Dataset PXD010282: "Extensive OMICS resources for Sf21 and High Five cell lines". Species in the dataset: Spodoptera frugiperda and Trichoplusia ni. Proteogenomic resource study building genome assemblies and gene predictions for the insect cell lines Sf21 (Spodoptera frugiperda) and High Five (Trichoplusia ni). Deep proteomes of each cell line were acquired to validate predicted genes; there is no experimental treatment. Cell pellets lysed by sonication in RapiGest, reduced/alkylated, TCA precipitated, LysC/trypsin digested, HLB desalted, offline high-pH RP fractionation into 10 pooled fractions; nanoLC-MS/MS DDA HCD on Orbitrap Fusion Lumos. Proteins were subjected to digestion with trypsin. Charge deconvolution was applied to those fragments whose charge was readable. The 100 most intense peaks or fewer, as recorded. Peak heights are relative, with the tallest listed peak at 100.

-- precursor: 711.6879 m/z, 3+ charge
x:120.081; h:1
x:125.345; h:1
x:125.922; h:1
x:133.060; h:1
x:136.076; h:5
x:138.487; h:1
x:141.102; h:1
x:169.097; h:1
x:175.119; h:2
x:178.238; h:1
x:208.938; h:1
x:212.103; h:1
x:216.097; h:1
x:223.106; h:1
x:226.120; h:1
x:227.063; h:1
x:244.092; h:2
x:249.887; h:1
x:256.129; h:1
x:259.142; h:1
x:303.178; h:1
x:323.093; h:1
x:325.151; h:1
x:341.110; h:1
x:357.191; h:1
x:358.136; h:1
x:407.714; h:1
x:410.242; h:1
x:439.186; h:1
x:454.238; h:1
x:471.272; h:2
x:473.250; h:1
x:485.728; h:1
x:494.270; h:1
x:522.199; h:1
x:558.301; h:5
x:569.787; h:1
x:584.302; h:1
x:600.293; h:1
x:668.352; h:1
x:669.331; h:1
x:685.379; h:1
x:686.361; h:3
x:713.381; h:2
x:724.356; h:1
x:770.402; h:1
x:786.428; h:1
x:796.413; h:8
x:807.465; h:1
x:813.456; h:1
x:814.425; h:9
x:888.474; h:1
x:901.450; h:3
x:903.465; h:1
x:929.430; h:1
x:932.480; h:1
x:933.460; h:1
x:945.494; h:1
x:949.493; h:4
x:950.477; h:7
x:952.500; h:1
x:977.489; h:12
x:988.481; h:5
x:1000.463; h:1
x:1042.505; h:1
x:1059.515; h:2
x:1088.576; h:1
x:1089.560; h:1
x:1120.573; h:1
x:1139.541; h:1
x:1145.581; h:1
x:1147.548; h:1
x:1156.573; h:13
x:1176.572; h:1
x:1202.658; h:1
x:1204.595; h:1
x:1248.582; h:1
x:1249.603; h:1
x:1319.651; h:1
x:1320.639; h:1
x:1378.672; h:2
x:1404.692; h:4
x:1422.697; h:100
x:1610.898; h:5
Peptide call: RPMSGALTYPASSQQSPAQR [almost certain, 98%]
Formula: C89H145N29O30S | Calculated monoisotopic mass: 2132.0433 Da | Mass error: -0.7 ppm | Cleavages seen: 13 of 19 | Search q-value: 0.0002 | Organism: Trichoplusia ni | Residues the ladder does not order: R1-A6, P17-A18
Fragment assignments: 136.076: imm(Y); 175.119: y1; 216.097: internal SGA; 256.129: b5-H2O++; 303.178: y2; 357.191: b7++; 407.714: b8++; 454.238: y4-NH3; 471.272: y4; 558.301: y5; 569.787: y11-H2O++; 600.293: b6; 668.352: y6-H2O; 669.331: y6-NH3; 685.379: a7; 686.361: y6; 713.381: b7; 724.356: b14++; 786.428: a8; 796.413: b8-H2O; 814.425: b8; 901.450: y8; 949.493: a9; 977.489: b9; 988.481: y9; 1059.515: y10; 1139.541: y11-NH3; 1145.581: b11; 1156.573: y11; 1319.651: b13